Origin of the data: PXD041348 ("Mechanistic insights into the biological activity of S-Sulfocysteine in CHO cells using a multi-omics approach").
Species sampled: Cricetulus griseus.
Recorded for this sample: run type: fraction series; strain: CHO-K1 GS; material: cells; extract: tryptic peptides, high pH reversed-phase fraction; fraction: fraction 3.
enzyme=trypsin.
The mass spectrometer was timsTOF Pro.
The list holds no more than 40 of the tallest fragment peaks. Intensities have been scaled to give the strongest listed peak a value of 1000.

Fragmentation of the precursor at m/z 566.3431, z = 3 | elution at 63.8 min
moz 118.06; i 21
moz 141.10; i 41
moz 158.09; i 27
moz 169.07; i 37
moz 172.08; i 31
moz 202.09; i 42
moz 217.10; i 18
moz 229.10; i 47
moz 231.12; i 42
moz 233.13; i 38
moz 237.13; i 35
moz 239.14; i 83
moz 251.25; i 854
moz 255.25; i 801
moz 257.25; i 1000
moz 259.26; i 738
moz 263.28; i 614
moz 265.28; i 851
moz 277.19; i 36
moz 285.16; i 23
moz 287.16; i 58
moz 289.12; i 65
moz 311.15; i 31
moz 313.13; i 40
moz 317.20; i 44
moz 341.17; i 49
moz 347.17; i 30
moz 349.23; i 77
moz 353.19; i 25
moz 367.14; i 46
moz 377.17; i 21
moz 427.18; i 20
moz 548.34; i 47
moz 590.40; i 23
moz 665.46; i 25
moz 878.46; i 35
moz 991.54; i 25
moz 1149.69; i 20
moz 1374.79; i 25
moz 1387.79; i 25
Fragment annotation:
* 1149.69 = y7
* 548.34 = b3 +[TMTpro]-SGV
* 878.46 = b6 +NSE
* 991.54 = b7 +L
* 158.09 = y1-NH3
* 590.40 = y2-NH3
Top hit: [TMTpro]-SGVNSELVK[TMTpro]R
ID confidence: fairly high, 90%
Monoisotopic mass: 1696.0129 Da
Backbone bonds with an ion: 3 of 9
Observed mass: 1696.007 Da
Residues whose order the peaks leave open: S1-V3, N4-E6, V8-R10